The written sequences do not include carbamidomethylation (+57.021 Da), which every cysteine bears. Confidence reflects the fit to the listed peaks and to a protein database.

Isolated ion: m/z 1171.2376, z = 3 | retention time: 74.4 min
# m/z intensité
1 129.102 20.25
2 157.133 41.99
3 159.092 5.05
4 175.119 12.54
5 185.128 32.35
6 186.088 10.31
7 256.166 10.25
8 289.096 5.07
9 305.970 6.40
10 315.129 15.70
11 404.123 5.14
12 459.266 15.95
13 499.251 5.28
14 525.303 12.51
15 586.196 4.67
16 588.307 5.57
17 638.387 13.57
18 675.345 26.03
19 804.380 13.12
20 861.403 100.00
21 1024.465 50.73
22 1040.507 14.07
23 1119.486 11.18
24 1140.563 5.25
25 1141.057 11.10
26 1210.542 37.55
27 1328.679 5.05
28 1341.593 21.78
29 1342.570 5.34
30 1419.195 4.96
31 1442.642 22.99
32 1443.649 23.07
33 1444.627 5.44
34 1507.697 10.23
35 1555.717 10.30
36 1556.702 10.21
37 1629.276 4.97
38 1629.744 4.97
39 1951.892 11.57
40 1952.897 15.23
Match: AIANECQANFISIKGPELLTM(+15.99)WFGESEANVR
Estimated confidence: fair, 75%
Other contenders: AIANECQANFISIKGPELLTMW(+15.99)FGESEANVR [speculative, 20%]
Positional isomers that this scan does not fully resolve.
Species: Homo sapiens
Precursor neutral mass: 3510.691 Da
Fragment annotation, assuming the first: 175.119 = y1 | 459.266 = y4 | 588.307 = y5 | 675.345 = y6 | 804.380 = y7 | 861.403 = y8 | 1341.593 = y11 | 1442.642 = y12 | 1555.717 = y13 | 1951.892 = y17 | 1040.507 = y18(2+) | 1140.563 = y20(2+) | 185.128 = b2 | 256.166 = b3 | 499.251 = b5 | 1119.486 = b10 | 1419.195 = b25(2+) | 157.133 = a2 | 186.088 = AN internal | 289.096 = CQ internal | 315.129 = ANE internal | 404.123 = NEC internal | 159.092 = immonium W | 1141.057 = y20(2+) M+1 | 1443.649 = y12 M+1 | 1952.897 = y17 M+1

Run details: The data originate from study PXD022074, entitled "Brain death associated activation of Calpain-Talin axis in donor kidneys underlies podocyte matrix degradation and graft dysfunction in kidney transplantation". The sample is from Homo sapiens. enzyme=trypsin. The mass spectrometer used for acquisition was Q Exactive HF.